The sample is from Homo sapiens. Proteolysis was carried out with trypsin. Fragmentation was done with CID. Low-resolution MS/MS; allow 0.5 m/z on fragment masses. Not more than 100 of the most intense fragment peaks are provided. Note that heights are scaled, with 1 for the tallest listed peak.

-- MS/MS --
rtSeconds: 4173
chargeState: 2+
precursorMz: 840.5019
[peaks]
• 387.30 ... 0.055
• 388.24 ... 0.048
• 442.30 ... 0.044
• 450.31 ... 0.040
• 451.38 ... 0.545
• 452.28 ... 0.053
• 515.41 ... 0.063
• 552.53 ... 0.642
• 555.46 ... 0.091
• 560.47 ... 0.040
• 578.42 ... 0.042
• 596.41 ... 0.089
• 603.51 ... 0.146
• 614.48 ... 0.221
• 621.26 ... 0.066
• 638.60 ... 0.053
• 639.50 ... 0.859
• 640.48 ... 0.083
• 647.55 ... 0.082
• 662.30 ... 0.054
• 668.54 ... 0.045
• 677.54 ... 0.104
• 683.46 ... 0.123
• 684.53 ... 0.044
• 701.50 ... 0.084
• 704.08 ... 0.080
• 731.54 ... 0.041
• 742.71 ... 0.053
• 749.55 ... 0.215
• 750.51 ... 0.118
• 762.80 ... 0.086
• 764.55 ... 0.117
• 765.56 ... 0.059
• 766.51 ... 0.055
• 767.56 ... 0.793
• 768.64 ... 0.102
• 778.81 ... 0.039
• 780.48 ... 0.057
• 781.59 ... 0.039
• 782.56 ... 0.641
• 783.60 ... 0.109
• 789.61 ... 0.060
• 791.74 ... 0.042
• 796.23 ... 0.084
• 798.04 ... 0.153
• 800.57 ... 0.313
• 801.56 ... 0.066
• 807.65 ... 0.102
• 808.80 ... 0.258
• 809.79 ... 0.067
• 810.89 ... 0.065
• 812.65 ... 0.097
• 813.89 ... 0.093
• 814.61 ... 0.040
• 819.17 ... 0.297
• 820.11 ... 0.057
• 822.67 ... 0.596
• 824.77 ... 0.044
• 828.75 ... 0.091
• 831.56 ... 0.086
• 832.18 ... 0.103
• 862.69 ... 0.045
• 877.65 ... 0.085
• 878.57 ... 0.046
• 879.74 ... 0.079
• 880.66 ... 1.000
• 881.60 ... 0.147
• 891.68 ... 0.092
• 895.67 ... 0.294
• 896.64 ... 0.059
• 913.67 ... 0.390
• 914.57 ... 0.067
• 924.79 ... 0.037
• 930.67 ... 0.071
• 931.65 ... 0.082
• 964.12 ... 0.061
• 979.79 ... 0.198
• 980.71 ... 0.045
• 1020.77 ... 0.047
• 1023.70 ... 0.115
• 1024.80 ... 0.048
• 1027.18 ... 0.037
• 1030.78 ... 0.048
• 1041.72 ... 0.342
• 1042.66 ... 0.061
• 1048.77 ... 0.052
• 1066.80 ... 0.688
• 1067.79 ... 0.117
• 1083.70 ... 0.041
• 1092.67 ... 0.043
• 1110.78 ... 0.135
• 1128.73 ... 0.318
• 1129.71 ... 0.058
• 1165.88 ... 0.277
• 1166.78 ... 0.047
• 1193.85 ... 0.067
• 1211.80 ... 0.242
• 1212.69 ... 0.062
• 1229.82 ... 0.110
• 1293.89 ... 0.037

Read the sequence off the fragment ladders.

Neutral precursor mass: 1678.989 Da, from m/z 840.5019 at charge 2+.

With water plus a proton (19.018) as the starting point, the y ladder from the C-terminus reads:
y1 451.38: +432.36 = K(+304.21)
y2 552.53: +101.15 = T
y3 639.50: +86.97 = S
y4 767.56: +128.06 = Q
y5 880.66: +113.10 = L/I
y6 979.79: +99.13 = V
y7 1066.80: +87.01 = S
y8 1165.88: +99.08 = V
y9 1293.89: +128.01 = Q
The whole peptide (MH+) lies 386.11 above the last y ion, matching a gap (residues unknown)

b ladder as read from the N-terminus, with a proton (1.007) as the base:
b? 387.30: +386.29 = a gap (residues unknown)
b? 515.41: +128.11 = Q
b? 614.48: +99.07 = V
b? 701.50: +87.02 = S
b? 800.57: +99.07 = V
b? 913.67: +113.10 = L/I
b? 1041.72: +128.05 = Q
b? 1128.73: +87.01 = S
b? 1229.82: +101.09 = T
Remainder from the last b ion to MH+ minus water: 432.17 = K(+304.21)

Result: [gap 386.29]QVSVLQSTK(tmtpro), incomplete where a mass is shown. I and L are not distinguished.

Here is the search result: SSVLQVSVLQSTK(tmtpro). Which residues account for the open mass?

386.29 Da is SSVL, whose residues add up to 386.217.
The peptide's calculated mass is 1678.979 Da.

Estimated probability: 99%
Labelled peaks: y5 (880.66), y3 (639.50), y4 (767.56), y7 (1066.80), y2 (552.53), b8-H2O (782.56), y1 (451.38), b9 (913.67), b10 (1041.72), b11 (1128.73), b8 (800.57), b9-H2O (895.67), y8 (1165.88), b12-H2O (1211.80), b6 (614.48), y4-H2O (749.55), y6 (979.79), y5+i (881.60), b11-H2O (1110.78), b7-H2O (683.46), y7+i (1067.79), b10-H2O (1023.70), b12 (1229.82), b8-H2O+i (783.60), y4+i (768.64), b6-H2O (596.41), precursor-H2O(2+) (831.56), b7 (701.50), y3+i (640.48), y9(2+) (647.55), y10(2+) (704.08), b9+i (914.57), b8+i (801.56), b5 (515.41), b10+i (1042.66), b11+i (1129.71), b4 (387.30), y1+i (452.28), y7-H2O (1048.77), y8+i (1166.78), y6+i (980.71), y5-H2O (862.69), y9 (1293.89)